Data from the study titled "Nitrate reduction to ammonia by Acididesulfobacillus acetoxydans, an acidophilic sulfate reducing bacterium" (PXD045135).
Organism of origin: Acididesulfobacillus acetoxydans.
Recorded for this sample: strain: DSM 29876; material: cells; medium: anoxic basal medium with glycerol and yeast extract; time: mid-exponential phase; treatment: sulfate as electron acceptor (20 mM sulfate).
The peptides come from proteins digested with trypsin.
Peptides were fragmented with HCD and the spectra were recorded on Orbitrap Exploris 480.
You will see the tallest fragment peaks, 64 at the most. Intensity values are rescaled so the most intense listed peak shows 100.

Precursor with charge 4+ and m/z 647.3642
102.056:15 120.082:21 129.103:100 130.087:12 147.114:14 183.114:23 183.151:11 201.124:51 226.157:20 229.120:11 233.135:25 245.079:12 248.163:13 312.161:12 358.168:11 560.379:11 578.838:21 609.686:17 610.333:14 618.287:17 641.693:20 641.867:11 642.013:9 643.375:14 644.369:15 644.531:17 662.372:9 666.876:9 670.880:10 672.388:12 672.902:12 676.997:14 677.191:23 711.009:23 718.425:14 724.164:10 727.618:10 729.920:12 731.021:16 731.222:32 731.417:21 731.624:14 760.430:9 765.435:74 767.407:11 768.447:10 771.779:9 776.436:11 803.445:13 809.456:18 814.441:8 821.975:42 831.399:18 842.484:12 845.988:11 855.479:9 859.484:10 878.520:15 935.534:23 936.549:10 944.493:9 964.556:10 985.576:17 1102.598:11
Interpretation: M(+15.99)LDELVNLIADLKEKEAVEAAKK
Confidence in the match: good, 90%
Close rivals: none
Chemical formula: C113H196N28O38S; Calculated monoisotopic mass: 2585.3986 Da; Precursor error: +11.2 ppm; Matched intensity: 36%; Bonds covered: 9 of 22; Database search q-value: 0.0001; Taxon: Acididesulfobacillus acetoxydans; Observed mass: 2585.428 Da; Residues whose order the peaks leave open: M1-L5, L12-K13, E14-K22
Identified fragments: E immonium at 102.056, y1-H2O at 129.103, y1-NH3 at 130.087, y1 at 147.114, a2 at 233.135, b5 at 618.287, y12^2 at 672.388, y13^2 at 729.920, y14^2 at 765.435, y15^2 at 821.975, b7 at 831.399, y16^2 at 878.520, y17^2 at 935.534, b8 at 944.493, y10 at 1102.598